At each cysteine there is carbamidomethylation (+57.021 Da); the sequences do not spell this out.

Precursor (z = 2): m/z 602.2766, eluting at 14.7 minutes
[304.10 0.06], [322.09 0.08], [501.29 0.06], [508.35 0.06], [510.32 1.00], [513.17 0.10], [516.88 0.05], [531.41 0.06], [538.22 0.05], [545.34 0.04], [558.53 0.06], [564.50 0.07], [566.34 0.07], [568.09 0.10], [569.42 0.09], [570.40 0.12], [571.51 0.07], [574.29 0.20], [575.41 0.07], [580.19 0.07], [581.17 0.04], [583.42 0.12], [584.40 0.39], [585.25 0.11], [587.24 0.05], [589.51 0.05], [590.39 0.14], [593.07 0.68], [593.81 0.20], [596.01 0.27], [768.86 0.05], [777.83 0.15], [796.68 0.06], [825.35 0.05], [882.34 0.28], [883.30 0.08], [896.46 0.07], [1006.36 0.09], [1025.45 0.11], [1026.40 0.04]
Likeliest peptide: IHAGEKPYEC (confidence 55%); LHAGEEPYKC (confidence 45%)
The fragments do not clearly separate these candidates.
Peaks accounted for for the leading candidate:
304.10: b3-H2O
322.09: b3
513.17: b9^2+
568.09: y4
593.07: parent-H2O^2+
825.35: y6
882.34: y7
883.30: y7 M+1
896.46: b8
1025.45: b9
1026.40: b9 M+1

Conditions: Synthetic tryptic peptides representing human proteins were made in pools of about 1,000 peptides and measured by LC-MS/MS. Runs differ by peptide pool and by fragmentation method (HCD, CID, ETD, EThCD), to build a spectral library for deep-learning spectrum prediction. The sample: run type: standard; material: synthetic tryptic peptide pool. Fragmentation was carried out by CID, with Orbitrap Fusion ETD as the instrument. Low-resolution MS/MS; allow 0.5 m/z on fragment masses. Material: synthetic peptides.